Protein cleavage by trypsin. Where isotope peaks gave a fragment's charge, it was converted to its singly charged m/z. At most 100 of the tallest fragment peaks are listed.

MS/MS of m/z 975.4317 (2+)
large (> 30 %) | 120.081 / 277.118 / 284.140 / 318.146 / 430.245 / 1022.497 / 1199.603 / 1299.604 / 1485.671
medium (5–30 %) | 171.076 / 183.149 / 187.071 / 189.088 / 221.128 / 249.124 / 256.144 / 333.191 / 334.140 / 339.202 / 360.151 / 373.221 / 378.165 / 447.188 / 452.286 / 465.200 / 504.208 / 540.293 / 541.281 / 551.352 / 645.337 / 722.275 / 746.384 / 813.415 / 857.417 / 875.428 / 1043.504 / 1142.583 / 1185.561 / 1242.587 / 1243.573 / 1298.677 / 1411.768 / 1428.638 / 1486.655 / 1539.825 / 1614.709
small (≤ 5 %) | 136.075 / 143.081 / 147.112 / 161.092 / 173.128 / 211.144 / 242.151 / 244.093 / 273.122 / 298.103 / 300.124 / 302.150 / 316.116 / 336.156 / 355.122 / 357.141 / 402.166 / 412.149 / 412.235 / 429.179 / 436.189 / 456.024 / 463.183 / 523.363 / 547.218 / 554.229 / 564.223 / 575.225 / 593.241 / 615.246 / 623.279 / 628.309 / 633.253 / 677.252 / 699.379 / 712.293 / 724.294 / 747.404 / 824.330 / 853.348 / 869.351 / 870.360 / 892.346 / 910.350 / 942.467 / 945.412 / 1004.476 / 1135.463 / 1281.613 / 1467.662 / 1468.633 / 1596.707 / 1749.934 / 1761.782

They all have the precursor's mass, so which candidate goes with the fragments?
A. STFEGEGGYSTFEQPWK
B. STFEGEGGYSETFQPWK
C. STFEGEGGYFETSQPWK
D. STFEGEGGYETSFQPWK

Answer: C (STFEGEGGYFETSQPWK). Matched b and y ions by option: 14 for A, 14 for B, 17 for C and 14 for D.

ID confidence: confident
Labelled peaks: 120.081 = Imm-F, 136.075 = Imm-Y, 147.112 = y1, 161.092 = a2, 171.076 = b2-H2O, 187.071 = internal-EG, 189.088 = b2, 221.128 = internal-TF-CO, 244.093 = internal-GEG, 249.124 = internal-TF, 256.144 = internal-PW-CO, 277.118 = internal-FE, 284.140 = internal-PW, 298.103 = internal-EGE-H2O, 316.116 = internal-EGE, 318.146 = b3-H2O, 333.191 = y2, 334.140 = internal-FEG, 336.156 = b3, 378.165 = internal-TFE, 412.235 = y3-H2O, 430.245 = y3, 447.188 = b4-H2O, 463.183 = internal-FEGE, 465.200 = b4, 504.208 = b5-H2O, 540.293 = y4-H2O, 541.281 = y4-NH3, 628.309 = y5-NH3, 633.253 = b6-H2O, 645.337 = y5, 746.384 = y6, 857.417 = y7-H2O, 875.428 = y7, 1004.476 = y8-H2O, 1022.497 = y8, 1185.561 = y9, 1242.587 = y10, 1299.604 = y11, 1428.638 = y12, 1467.662 = y13-H2O, 1468.633 = y13-NH3, 1485.671 = y13, 1596.707 = y14-H2O, 1614.709 = y14, 1761.782 = y15